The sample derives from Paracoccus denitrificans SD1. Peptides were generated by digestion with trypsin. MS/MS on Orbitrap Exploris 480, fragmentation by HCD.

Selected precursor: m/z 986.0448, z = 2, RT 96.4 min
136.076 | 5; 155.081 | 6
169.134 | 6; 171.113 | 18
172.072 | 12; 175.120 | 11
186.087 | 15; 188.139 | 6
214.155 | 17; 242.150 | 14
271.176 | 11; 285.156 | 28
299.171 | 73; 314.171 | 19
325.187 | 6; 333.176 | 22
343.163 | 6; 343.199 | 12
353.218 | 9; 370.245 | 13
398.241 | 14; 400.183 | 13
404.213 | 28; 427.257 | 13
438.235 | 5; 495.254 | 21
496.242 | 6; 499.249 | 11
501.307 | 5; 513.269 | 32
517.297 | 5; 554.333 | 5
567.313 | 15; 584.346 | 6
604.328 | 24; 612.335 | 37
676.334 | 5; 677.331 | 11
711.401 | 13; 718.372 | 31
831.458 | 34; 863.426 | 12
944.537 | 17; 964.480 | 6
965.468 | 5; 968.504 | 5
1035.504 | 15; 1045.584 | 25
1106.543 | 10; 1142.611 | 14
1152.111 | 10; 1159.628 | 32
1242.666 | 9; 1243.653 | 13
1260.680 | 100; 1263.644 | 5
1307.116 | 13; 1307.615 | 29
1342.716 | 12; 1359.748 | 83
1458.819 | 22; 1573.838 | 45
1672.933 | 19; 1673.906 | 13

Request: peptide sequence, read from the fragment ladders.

The precursor ion (m/z 986.0448, charge 2+) has a neutral mass of 1970.075 Da.

y ladder, read from the C-terminal end, beginning with water plus a proton (19.018):
y? 333.176: +314.158 = a gap, perhaps K + W
y? 404.213: +71.037 = A
y? 517.297: +113.084 = L/I
y? 604.328: +87.031 = S
y? 718.372: +114.044 = N
y? 831.458: +113.086 = L/I
y? 944.537: +113.079 = L/I
y? 1045.584: +101.047 = T
y? 1159.628: +114.044 = N
y? 1260.680: +101.052 = T
y? 1359.748: +99.068 = V
y? 1458.819: +99.071 = V
y? 1573.838: +115.019 = D
Whole peptide (MH+) minus the last y ion: 397.24 = a gap, left open

The b series is read from the N-terminus and starts from a proton (1.007):
b2 171.113: +170.106 = a gap, perhaps A + V, or G + L/I
b3 299.171: +128.058 = Q
b4 398.241: +99.070 = V
b5 513.269: +115.028 = D
b6 612.335: +99.066 = V
b7 711.401: +99.066 = V

Reading, N- to C-terminus: (170.106 Da)QVDVVTNTLLNSLA(314.158 Da) (unresolved stretches are given as masses). L stands for leucine or isoleucine, which have the same mass.

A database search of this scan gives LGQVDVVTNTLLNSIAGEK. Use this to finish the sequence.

170.106: LG, 170.106 by calculation
314.158: GEK, 314.159 by calculation
Calculated mass 1970.068 Da; observed 1970.075 Da.

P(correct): 99%
Annotated peaks: b2+ = 171.113; internal GQ = 186.087; internal IAG = 242.150; a3+ = 271.176; internal GQV = 285.156; b3+ = 299.171; internal VDV = 314.171; y3+ = 333.176; internal QVD = 343.163; a4+ = 370.245; b4+ = 398.241; internal GQVD = 400.183; y4+ = 404.213; b5-H2O+ = 495.254; b5-NH3+ = 496.242; b5+ = 513.269; y5+ = 517.297; y6+ = 604.328; b6+ = 612.335; b7+ = 711.401; y7+ = 718.372; y8+ = 831.458; y9+ = 944.537; y10+ = 1045.584; y11-NH3+ = 1142.611; y11+ = 1159.628; y12-H2O+ = 1242.666; y12-NH3+ = 1243.653; y12+ = 1260.680; y13-NH3+ = 1342.716; y13+ = 1359.748; y14+ = 1458.819; y15+ = 1573.838